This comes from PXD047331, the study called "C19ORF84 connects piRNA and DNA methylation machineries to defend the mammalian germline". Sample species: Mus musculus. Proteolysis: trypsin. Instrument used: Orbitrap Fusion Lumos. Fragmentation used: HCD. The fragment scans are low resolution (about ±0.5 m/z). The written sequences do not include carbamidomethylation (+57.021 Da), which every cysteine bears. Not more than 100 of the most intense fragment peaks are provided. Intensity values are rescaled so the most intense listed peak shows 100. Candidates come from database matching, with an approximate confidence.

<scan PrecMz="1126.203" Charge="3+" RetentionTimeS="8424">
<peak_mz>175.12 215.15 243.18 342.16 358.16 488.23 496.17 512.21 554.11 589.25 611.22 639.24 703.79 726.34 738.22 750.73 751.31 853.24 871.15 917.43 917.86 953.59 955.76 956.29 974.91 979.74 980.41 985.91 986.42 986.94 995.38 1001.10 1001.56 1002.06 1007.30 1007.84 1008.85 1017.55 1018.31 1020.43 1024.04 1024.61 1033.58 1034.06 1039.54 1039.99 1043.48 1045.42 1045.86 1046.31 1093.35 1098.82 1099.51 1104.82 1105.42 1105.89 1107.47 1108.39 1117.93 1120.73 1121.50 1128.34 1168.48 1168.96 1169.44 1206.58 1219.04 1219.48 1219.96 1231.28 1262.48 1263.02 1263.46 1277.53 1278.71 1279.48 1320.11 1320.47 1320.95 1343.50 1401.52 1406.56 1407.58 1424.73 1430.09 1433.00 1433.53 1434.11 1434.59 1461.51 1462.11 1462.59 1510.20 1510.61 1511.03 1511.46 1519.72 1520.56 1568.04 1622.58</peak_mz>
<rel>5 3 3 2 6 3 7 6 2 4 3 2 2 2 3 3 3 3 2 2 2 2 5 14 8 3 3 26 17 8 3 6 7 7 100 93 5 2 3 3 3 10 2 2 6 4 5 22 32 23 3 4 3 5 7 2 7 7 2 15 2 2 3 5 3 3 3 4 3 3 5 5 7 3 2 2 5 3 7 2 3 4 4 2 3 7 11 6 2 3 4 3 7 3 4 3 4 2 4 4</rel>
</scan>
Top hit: LEDPGPEDSTSSQSLTNVLEAVSM[Oxidation]M[Oxidation]HTSLLR
P(correct): 0.99
PTMs: oxidation on M24 and oxidation on M25; Explained intensity: 39%; Bond coverage: 17 of 30; Source protein: Nuclear exosome regulator NRDE2 (Nrde2, Q80XC6); Organism: Mus musculus; Observed mass: 3375.587 Da; Residues the ladder does not order: L1-E2, P4-G5, P6-E7, S9-S11, S12-Q13, S14-V18, S28-L30
Peak annotations: y28+++ at 1007.30 | y29+++ at 1045.86 | b19++ at 985.91 | y26+++ at 956.29 | y26++ at 1433.53 | y28++ at 1510.20 | y9 at 1107.47 | b5 at 512.21 | b3 at 358.16 | y24++ at 1320.11 | y1 at 175.12 | y13 at 1519.72 | y12 isotope at 1407.58 | y12 at 1406.56 | y5 at 589.25 | y10 at 1206.58 | b2 at 243.18 | y11 at 1277.53 | y4 at 488.23 | b7 at 738.22 | y8 at 1020.43 | a2 at 215.15 | b8 at 853.24 | b11 at 1128.34 | y18++ at 1017.55 | y13 isotope at 1520.56 | b13 at 1343.50 | y11 isotope at 1278.71 | y6 at 726.34